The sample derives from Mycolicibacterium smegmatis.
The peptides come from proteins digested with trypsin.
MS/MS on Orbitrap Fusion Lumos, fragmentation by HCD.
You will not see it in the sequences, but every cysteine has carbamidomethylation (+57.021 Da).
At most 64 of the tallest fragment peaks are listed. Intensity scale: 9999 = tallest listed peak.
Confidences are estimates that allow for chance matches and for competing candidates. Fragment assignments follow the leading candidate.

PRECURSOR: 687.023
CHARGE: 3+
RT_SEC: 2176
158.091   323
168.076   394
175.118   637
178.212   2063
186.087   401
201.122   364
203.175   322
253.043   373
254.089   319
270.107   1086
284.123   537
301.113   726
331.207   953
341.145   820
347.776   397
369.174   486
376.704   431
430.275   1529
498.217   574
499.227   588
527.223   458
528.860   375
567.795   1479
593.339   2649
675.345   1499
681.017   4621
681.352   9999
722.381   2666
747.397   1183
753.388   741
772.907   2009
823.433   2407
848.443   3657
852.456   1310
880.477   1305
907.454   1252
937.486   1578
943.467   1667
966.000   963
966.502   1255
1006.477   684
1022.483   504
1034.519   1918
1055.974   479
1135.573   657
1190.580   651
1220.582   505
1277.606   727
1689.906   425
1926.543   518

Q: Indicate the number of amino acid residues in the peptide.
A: Peptide length = 19 residues.

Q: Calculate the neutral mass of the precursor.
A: A neutral mass of 2058.047 Da follows from (m/z − 1.00728) × 3.

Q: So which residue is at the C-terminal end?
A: It is arginine (R).

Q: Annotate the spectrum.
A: {"y1": 175.118, "y3": 331.207, "y4": 430.275, "y5": 593.339, "y6": 722.381, "y8": 907.454, "y9": 1022.483, "y11": 1190.580, "y14²⁺": 772.907, "y15²⁺": 823.433, "y17²⁺": 937.486, "y18²⁺": 966.000, "b2": 186.087, "b3": 301.113, "b2-H2O": 168.076, "b5-NH3": 498.217, "b7-NH3": 753.388, "b7-H2O²⁺": 376.704, "b8-NH3": 852.456, "b11-NH3": 1135.573, "b11-H2O²⁺": 567.795, "a2": 158.091, "p-H2O³⁺": 681.017, "p-NH3³⁺": 681.352, "int. TV": 201.122, "int. PAD": 284.123, "y18²⁺ 13C": 966.502}

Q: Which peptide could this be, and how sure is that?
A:
* QGDLTVRVPADNAEYVGVR, 0.99

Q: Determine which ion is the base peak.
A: m/z 681.352 = p-NH3³⁺; the whole peptide after loss of ammonia.

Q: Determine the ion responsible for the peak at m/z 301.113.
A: At m/z 301.113 the ion is b3, which denotes the first 3 residues (QGD), charge 1+.

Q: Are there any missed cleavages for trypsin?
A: 1; cleavage was missed after R7.

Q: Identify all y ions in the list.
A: y1, y3, y4, y5, y6, y8, y9, y11, y14, y15, y17 and y18.